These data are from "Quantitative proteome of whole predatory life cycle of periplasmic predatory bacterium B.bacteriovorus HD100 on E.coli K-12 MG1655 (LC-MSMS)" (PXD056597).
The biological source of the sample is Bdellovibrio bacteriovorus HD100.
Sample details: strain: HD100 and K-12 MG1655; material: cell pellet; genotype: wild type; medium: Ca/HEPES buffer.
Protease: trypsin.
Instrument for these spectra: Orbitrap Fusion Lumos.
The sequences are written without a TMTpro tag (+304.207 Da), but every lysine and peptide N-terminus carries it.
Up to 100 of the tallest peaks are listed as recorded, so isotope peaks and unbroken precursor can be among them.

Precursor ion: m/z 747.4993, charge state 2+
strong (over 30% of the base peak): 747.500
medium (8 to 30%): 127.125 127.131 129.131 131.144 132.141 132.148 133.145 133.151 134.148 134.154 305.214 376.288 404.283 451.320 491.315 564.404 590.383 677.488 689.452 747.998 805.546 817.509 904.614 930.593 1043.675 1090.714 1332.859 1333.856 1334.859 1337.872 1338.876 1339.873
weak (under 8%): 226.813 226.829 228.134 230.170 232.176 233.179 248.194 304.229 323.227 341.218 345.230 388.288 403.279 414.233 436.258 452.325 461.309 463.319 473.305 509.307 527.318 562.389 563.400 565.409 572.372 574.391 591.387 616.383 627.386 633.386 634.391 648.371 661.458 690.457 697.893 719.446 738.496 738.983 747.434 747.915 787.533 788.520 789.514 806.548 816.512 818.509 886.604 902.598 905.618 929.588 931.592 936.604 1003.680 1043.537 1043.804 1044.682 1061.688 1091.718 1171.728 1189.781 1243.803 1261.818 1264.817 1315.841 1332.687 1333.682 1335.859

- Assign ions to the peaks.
  451.320 y1 +K, 564.404 y2 +I, 677.488 y3 +I, 805.546 y4 +Q, 403.279 y4^2, 904.614 y5 +V, 1003.680 y6 +V, 1090.714 y7 +S, 404.283 b1 +V, 491.315 b2 +S, 590.383 b3 +V, 689.452 b4 +V, 817.509 b5 +Q, 930.593 b6 +I, 1043.675 b7 +I, 787.533 y4-H2O, 788.520 y4-NH3, 473.305 b2-H2O, 572.372 b3-H2O, 376.288 a1, 463.319 a2, 562.389 a3, 661.458 a4, 789.514 a5, 902.598 a6, 738.496 p-H2O^2, 738.983 p-NH3^2, 747.500 p^2, 228.134 internal-VQ, 341.218 internal-VQI, 414.233 internal-SVVQ, 305.214 tag ion, 127.125 tag reporter, 127.131 tag reporter, 129.131 tag reporter, 131.144 tag reporter, 132.141 tag reporter, 132.148 tag reporter, 133.145 tag reporter, 133.151 tag reporter, 134.148 tag reporter, 134.154 tag reporter, 452.325 y1 13C, 565.409 y2 13C, 591.387 b3 13C, 690.457 b4 13C, 747.998 p^2 13C, 806.548 y4 13C, 818.509 b5 13C, 905.618 y5 13C, 931.592 b6 13C, 1044.682 b7 13C, 1091.718 y7 13C

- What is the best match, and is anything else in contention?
  VSVVQIIK - very high, 99%

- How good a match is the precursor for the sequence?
  m/z (calc) = 747.4992; error = +0.2 ppm.

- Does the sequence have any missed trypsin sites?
  It has none.

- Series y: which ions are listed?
  y1, y2, y3, y4, y5, y6 and y7.